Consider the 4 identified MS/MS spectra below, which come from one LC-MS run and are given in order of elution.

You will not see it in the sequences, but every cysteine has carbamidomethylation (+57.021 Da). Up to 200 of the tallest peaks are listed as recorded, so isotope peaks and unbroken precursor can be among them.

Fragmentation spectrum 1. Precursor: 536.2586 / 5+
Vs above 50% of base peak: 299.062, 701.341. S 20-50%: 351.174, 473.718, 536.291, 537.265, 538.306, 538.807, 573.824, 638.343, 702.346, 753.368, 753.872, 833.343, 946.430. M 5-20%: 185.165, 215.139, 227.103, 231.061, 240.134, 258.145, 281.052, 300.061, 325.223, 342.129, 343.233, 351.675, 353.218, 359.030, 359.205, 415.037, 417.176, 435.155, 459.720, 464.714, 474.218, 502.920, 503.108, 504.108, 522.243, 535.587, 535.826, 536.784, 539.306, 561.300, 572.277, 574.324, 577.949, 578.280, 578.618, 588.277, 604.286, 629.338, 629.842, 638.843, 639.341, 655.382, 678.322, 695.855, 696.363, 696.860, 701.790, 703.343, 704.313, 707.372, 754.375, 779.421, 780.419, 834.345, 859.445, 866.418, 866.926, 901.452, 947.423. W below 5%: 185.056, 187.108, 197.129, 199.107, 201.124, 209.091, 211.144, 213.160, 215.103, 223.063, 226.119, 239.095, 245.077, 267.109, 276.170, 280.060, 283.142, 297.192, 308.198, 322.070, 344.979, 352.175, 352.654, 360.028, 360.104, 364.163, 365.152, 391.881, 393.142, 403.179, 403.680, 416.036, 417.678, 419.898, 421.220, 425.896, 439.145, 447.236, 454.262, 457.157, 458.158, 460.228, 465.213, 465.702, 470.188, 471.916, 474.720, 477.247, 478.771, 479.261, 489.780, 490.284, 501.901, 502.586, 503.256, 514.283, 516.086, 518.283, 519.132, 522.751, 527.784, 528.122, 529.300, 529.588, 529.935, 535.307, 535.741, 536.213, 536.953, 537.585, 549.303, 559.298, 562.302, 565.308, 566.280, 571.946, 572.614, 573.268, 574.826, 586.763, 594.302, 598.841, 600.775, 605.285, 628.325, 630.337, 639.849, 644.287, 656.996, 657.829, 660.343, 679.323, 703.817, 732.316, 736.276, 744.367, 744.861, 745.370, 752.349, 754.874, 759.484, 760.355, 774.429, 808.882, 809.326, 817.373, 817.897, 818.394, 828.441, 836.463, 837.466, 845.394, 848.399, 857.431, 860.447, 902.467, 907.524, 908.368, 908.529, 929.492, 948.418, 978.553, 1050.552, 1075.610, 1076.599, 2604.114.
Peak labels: 447.236 y3 +NWK | 594.302 y4 +F | 779.421 y6 +GK | 907.524 y7 +K | 454.262 y7(2+) | 978.553 y8 +A | 489.780 y8(2+) | 1075.610 y9 +P | 538.306 y9(2+) | 359.205 y9(3+) | 573.824 y10(2+) +A | 638.343 y11(2+) +E | 425.896 y11(3+) | 695.855 y12(2+) +D | 753.368 y13(2+) +D | 502.586 y13(3+) | 817.897 y14(2+) +E | 866.418 y15(2+) +P | 577.949 y15(3+) | 211.144 b2 +LP | 477.247 b4 +EH | 760.355 b7 +PEG | 817.373 b8 +G | 946.430 b9 +E | 473.718 b9(2+) | 522.243 b10(2+) +P | 586.763 b11(2+) +E | 644.287 b12(2+) +D | 701.790 b13(2+) +D | 565.308 y10-17(2+) | 629.338 y11-18(2+) | 744.367 y13-18(2+) | 744.861 y13-17(2+) | 808.882 y14-18(2+) | 464.714 b9-18(2+) | 240.134 int. APA | 297.192 int. PAK | 342.129 int. PED | 360.104 int. EDD | 364.163 int. PEH | 457.157 int. PEDD | 470.188 int. PEGGE | 458.158 int. PEDD 13C | 465.213 b9-18(2+) 13C | 474.218 b9(2+) 13C | 474.720 b9(2+) 13C2 | 490.284 y8(2+) 13C | 538.807 y9(2+) 13C | 539.306 y9(2+) 13C2 | 574.324 y10(2+) 13C | 574.826 y10(2+) 13C2 | 578.280 y15(3+) 13C | 578.618 y15(3+) 13C2 | 629.842 y11-18(2+) 13C | 638.843 y11(2+) 13C | 639.341 y11(2+) 13C2 | 696.363 y12(2+) 13C | 696.860 y12(2+) 13C2 | 745.370 y13-17(2+) 13C | 753.872 y13(2+) 13C | 754.375 y13(2+) 13C2 | 754.874 y13(2+) 13C3 | 780.419 y6 13C | 866.926 y15(2+) 13C | 908.529 y7 13C
Putative peptide: LPEHPEGGEPEDDEAPAKGKFNWK
Confidence: very high
Close rivals: nothing close

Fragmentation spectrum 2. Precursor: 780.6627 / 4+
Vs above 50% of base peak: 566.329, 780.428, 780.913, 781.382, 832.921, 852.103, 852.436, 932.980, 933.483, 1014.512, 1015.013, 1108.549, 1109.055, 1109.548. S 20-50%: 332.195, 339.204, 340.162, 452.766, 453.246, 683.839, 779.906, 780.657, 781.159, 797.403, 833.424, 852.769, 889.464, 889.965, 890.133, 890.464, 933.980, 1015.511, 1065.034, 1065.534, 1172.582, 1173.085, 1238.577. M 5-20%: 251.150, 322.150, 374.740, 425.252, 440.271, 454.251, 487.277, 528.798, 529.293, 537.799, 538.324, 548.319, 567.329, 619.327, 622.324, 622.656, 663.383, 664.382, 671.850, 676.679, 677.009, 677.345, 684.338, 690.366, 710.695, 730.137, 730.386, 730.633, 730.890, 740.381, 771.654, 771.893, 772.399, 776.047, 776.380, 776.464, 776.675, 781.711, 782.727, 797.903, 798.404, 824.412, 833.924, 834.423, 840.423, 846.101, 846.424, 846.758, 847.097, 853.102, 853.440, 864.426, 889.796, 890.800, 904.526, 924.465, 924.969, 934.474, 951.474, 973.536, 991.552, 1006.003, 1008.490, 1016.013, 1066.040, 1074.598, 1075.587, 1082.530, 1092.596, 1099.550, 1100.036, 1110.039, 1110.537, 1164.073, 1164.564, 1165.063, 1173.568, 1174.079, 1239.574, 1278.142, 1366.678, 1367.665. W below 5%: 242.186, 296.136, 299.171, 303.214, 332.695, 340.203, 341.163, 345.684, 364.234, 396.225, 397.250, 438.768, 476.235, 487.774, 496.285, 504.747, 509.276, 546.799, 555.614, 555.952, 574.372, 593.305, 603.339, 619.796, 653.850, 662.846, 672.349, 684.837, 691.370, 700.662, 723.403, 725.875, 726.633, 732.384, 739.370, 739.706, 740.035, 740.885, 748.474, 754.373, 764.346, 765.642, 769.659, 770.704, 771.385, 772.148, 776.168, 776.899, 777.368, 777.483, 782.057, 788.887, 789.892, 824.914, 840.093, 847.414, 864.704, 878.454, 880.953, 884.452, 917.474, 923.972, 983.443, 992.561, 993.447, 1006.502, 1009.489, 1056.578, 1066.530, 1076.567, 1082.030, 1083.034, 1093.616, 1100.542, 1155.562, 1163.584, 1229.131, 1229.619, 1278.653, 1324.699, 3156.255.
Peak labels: 303.214 y2 +KR | 440.271 y3 +H | 603.339 y4 +Y | 690.366 y5 +S | 345.684 y5(2+) | 864.426 y7 +SS | 951.474 y8 +S | 476.235 y8(2+) | 1008.490 y9 +G | 504.747 y9(2+) | 1238.577 y11 +ET | 619.796 y11(2+) | 1366.678 y12 +K | 683.839 y12(2+) | 740.381 y13(2+) +I | 797.403 y14(2+) +N | 832.921 y15(2+) +A | 555.614 y15(3+) | 889.464 y16(2+) +L | 593.305 y16(3+) | 932.980 y17(2+) +S | 622.324 y17(3+) | 1014.512 y18(2+) +Y | 676.679 y18(3+) | 1065.034 y19(2+) +T | 1108.549 y20(2+) +S | 739.370 y20(3+) | 1172.582 y21(2+) +Q | 1229.131 y22(2+) +I | 852.103 y23(3+) +P | 730.137 y26(4+) +HLL | 340.162 b3 +TTH | 453.246 b4 +L | 566.329 b5 +L | 663.383 b6 +P | 332.195 b6(2+) | 776.464 b7 +I | 904.526 b8 +Q | 452.766 b8(2+) | 991.552 b9 +S | 496.285 b9(2+) | 1092.596 b10 +T | 546.799 b10(2+) | 671.850 b12(2+) +YS | 1056.578 b19(2+) | 846.424 y7-18 | 847.414 y7-17 | 788.887 y14-17(2+) | 824.412 y15-17(2+) | 880.953 y16-17(2+) | 923.972 y17-18(2+) | 924.465 y17-17(2+) | 1006.003 y18-17(2+) | 1099.550 y20-18(2+) | 1100.036 y20-17(2+) | 1164.073 y21-17(2+) | 322.150 b3-18 | 548.319 b5-18 | 973.536 b9-18 | 487.277 b9-18(2+) | 1074.598 b10-18 | 1075.587 b10-17 | 537.799 b10-18(2+) | 619.327 b11-18(2+) | 1324.699 b12-18 | 662.846 b12-18(2+) | 1076.567 b20-17(2+) | 425.252 a4 | 748.474 a7 | 780.657 precursor(4+) | 242.186 int. IK | 251.150 int. HL | 299.171 int. LAN | 339.204 int. PIQ | 364.234 int. HLL | 332.695 b6(2+) 13C | 341.163 b3 13C | 454.251 b4 13C | 487.774 b9-18(2+) 13C | 555.952 y15(3+) 13C | 567.329 b5 13C | 622.656 y17(3+) 13C | 664.382 b6 13C | 672.349 b12(2+) 13C | 677.009 y18(3+) 13C | 677.345 y18(3+) 13C2 | 684.338 y12(2+) 13C | 684.837 y12(2+) 13C2 | 691.370 y5 13C | 730.386 y26(4+) 13C | 730.633 y26(4+) 13C2 | 730.890 y26(4+) 13C3 | 739.706 y20(3+) 13C | 740.035 y20(3+) 13C2 | 740.885 y13(2+) 13C | 780.913 precursor(4+) 13C | 781.159 precursor(4+) 13C2 | 797.903 y14(2+) 13C | 798.404 y14(2+) 13C2 | 824.914 y15-17(2+) 13C | 833.424 y15(2+) 13C | 833.924 y15(2+) 13C2 | 834.423 y15(2+) 13C3 | 852.436 y23(3+) 13C | 852.769 y23(3+) 13C2 | 853.102 y23(3+) 13C3 | 889.965 y16(2+) 13C | 890.464 y16(2+) 13C2 | 924.969 y17-17(2+) 13C | 933.483 y17(2+) 13C | 933.980 y17(2+) 13C2 | 934.474 y17(2+) 13C3 | 992.561 b9 13C | 1006.502 y18-17(2+) 13C | 1009.489 y9 13C | 1015.013 y18(2+) 13C | 1015.511 y18(2+) 13C2 | 1016.013 y18(2+) 13C3 | 1065.534 y19(2+) 13C | 1066.040 y19(2+) 13C2 | 1100.542 y20-17(2+) 13C | 1109.055 y20(2+) 13C | 1109.548 y20(2+) 13C2 | 1173.085 y21(2+) 13C | 1239.574 y11 13C
Putative peptide: TTHLLPIQSTYSLANIKETGSSSSYHKR
Confidence: very high
Close rivals: nothing close

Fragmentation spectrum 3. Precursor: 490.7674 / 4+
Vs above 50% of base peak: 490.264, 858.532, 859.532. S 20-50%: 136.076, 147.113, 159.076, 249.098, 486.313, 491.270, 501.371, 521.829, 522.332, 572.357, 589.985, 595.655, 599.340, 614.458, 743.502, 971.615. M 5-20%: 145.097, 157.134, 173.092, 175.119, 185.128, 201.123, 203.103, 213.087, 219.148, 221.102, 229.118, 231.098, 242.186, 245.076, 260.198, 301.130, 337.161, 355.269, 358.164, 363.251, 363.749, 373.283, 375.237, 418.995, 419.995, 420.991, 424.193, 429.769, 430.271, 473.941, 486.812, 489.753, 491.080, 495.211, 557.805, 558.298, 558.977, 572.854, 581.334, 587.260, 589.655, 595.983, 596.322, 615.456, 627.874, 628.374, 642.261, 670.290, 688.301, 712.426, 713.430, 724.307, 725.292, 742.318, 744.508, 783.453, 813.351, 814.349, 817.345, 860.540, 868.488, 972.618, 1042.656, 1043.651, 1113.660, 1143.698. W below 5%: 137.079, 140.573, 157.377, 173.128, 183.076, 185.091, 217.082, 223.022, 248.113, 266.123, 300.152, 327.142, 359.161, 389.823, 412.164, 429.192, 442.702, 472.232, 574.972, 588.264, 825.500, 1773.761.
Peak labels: 147.113 y1 +K | 260.198 y2 +L | 373.283 y3 +L | 501.371 y4 +K | 614.458 y5 +I | 743.502 y6 +E | 858.532 y7 +D | 429.769 y7(2+) | 971.615 y8 +L | 486.313 y8(2+) | 1042.656 y9 +A | 521.829 y9(2+) | 1143.698 y10 +T | 572.357 y10(2+) | 159.076 b2 +SA | 424.193 b4 +QH | 587.260 b5 +Y | 688.301 b6 +T | 817.345 b7 +E | 495.211 b9(2+) +TA | 242.186 y2-18 | 355.269 y3-18 | 363.251 y6-18(2+) | 627.874 y11-18(2+) | 670.290 b6-18 | 145.097 int. TA-28 | 157.134 int. AL-28 | 173.092 int. TA | 185.128 int. AL | 201.123 int. LD-28 | 203.103 int. TE-28 | 213.087 int. TE-18 | 217.082 int. DE-28 | 229.118 int. LD | 231.098 int. TE | 245.076 int. DE | 266.123 int. QH | 301.130 int. HY | 337.161 int. AQH | 358.164 int. LDE | 136.076 imm Y | 137.079 imm Y 13C | 363.749 y6-18(2+) 13C | 430.271 y7(2+) 13C | 486.812 y8(2+) 13C | 522.332 y9(2+) 13C | 572.854 y10(2+) 13C | 588.264 b5 13C | 615.456 y5 13C | 628.374 y11-18(2+) 13C | 744.508 y6 13C | 859.532 y7 13C | 860.540 y7 13C2 | 972.618 y8 13C | 1043.651 y9 13C
Putative peptide: SAQHYTETALDEIKLLK
Confidence: very high
Close rivals: nothing close

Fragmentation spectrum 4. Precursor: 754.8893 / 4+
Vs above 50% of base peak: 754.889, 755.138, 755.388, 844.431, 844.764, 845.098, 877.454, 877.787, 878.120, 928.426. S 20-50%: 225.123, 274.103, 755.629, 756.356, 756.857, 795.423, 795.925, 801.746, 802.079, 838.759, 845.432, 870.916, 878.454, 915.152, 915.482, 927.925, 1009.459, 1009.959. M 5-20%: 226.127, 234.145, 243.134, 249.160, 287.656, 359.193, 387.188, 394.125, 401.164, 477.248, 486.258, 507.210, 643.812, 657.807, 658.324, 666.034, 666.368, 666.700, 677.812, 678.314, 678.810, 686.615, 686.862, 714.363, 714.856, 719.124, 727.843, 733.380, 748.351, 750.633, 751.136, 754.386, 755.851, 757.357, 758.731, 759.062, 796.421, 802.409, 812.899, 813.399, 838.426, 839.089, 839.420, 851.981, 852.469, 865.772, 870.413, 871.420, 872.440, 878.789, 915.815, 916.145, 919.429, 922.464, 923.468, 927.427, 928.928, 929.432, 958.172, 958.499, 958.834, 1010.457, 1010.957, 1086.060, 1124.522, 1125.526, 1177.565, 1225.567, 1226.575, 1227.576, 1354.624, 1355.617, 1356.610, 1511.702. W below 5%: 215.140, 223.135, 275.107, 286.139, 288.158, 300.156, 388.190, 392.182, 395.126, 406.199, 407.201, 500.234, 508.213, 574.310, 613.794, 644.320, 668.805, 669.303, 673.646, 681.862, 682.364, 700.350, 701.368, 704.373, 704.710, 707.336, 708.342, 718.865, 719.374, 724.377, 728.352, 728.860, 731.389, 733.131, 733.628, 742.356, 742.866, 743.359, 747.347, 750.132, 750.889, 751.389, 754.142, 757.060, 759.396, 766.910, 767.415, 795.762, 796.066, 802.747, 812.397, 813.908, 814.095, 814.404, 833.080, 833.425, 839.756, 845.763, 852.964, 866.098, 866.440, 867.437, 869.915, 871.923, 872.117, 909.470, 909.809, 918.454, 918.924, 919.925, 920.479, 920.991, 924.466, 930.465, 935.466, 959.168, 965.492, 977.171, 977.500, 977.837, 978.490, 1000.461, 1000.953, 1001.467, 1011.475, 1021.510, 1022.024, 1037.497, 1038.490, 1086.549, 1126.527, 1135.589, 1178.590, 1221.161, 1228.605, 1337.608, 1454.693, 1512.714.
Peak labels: 223.135 y3(2+) +NRR | 574.310 y4 +E | 287.656 y4(2+) | 935.466 y7 +FVD | 681.862 y11(2+) | 731.389 y12(2+) +V | 766.910 y13(2+) +A | 795.423 y14(2+) +G | 666.034 y17(3+) +RHL | 704.373 y18(3+) +D | 758.731 y19(3+) +Y | 801.746 y20(3+) +E | 844.431 y21(3+) +Q | 877.454 y22(3+) +V | 915.152 y23(3+) +I | 686.615 y23(4+) | 958.172 y24(3+) +E | 977.171 y25(3+) +G | 733.131 y25(4+) | 274.103 b3 +SGE | 387.188 b4 +I | 486.258 b5 +V | 743.359 b7 +QE | 1177.565 b10 +YDR | 657.807 b11(2+) +H | 742.866 b13(2+) +LG | 918.454 y7-17 | 359.193 a4 | 750.633 precursor-17(4+) | 754.889 precursor(4+) | 300.156 int. GEI | 275.107 b3 13C | 288.158 y4(2+) 13C | 388.190 b4 13C | 666.368 y17(3+) 13C | 666.700 y17(3+) 13C2 | 682.364 y11(2+) 13C | 686.862 y23(4+) 13C | 704.710 y18(3+) 13C | 733.380 y25(4+) 13C | 733.628 y25(4+) 13C2 | 750.889 precursor-17(4+) 13C | 751.136 precursor-17(4+) 13C2 | 751.389 precursor-17(4+) 13C3 | 755.138 precursor(4+) 13C | 755.388 precursor(4+) 13C2 | 759.062 y19(3+) 13C | 759.396 y19(3+) 13C2 | 767.415 y13(2+) 13C | 795.925 y14(2+) 13C | 796.421 y14(2+) 13C2 | 802.079 y20(3+) 13C | 802.409 y20(3+) 13C2 | 802.747 y20(3+) 13C3 | 844.764 y21(3+) 13C | 845.098 y21(3+) 13C2 | 845.432 y21(3+) 13C3 | 877.787 y22(3+) 13C | 878.120 y22(3+) 13C2 | 878.454 y22(3+) 13C3 | 915.482 y23(3+) 13C | 915.815 y23(3+) 13C2 | 916.145 y23(3+) 13C3 | 958.499 y24(3+) 13C | 958.834 y24(3+) 13C2 | 959.168 y24(3+) 13C3 | 977.500 y25(3+) 13C | 977.837 y25(3+) 13C2
Putative peptide: SGEIVQEYDRHLGAVNTIVFVDENRR
Confidence: very high
Close rivals: nothing close

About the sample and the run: Sample source (organism): Homo sapiens. Experimental condition: strain: HEK293T; material: cells. For digestion, trypsin was used. Which fragmentation method? HCD.